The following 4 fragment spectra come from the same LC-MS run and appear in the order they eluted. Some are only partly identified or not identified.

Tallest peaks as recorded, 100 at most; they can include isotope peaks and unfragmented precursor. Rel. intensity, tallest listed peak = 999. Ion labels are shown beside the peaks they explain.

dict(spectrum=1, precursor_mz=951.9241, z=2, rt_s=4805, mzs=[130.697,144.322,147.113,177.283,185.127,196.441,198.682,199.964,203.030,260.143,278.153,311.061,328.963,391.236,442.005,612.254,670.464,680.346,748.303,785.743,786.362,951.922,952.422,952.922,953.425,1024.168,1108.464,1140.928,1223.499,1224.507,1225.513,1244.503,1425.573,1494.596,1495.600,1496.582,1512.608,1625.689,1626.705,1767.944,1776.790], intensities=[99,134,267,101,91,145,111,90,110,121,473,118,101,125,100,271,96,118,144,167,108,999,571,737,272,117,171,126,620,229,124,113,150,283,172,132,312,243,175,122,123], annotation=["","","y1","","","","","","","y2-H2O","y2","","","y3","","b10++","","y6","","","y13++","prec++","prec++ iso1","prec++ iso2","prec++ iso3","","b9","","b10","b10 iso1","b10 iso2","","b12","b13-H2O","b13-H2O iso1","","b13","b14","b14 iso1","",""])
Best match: MAEQAERYEDMASLMK
Probability correct: 90%
Theoretical neutral mass: 1901.8322 Da; Precursor neutral mass: 1901.834 Da

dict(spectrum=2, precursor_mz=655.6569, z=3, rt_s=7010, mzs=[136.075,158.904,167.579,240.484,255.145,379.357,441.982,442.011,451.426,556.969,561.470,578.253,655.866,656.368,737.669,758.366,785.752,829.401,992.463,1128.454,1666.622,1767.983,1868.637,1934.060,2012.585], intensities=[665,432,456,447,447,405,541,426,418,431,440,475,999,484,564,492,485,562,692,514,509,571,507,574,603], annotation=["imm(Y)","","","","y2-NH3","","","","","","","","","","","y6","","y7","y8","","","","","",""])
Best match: EGPYSINVLYADEEIPR
Probability correct: 60%
Precursor neutral mass: 1963.949 Da

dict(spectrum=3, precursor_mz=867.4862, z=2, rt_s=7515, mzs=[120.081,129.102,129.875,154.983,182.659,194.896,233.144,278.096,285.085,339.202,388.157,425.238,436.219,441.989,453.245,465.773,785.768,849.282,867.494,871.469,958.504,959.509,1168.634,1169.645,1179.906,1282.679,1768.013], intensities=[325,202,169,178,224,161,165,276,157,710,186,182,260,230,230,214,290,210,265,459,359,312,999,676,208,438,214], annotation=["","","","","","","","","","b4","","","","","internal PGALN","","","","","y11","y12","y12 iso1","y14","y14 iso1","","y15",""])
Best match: IPGALNPLSAAAAAAAAAGR
Probability correct: 90%
Theoretical neutral mass: 1732.9584 Da; Precursor neutral mass: 1732.958 Da

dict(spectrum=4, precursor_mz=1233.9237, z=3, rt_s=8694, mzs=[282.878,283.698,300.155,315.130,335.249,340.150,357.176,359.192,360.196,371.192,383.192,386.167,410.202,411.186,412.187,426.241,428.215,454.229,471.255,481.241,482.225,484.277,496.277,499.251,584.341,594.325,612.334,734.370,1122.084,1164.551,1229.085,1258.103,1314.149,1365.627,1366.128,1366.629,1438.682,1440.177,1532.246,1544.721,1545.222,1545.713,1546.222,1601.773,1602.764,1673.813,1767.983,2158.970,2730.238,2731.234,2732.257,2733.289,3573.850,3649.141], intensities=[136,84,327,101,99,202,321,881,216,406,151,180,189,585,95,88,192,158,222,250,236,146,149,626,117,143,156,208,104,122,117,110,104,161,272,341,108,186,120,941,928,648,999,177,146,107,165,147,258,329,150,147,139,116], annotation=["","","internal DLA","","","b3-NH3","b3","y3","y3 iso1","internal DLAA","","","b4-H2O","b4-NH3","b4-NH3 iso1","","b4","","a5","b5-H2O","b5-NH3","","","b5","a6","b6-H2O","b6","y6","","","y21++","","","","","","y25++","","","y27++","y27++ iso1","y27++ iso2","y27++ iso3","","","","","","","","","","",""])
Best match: QDLAAIPDFQSGAMENWGLTTYRETGLLFDPDK
Probability correct: 90%
Theoretical neutral mass: 3698.7563 Da; Precursor neutral mass: 3698.749 Da

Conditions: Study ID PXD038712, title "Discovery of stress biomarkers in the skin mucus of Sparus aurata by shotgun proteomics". Taxon: Sparus aurata. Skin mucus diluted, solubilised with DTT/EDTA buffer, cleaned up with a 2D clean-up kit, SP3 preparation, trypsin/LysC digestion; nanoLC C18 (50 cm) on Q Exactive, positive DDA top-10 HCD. Sample conditions: material: skin mucus; treatment: hypoxia. Proteins were proteolysed with trypsin. Spectra from Q Exactive.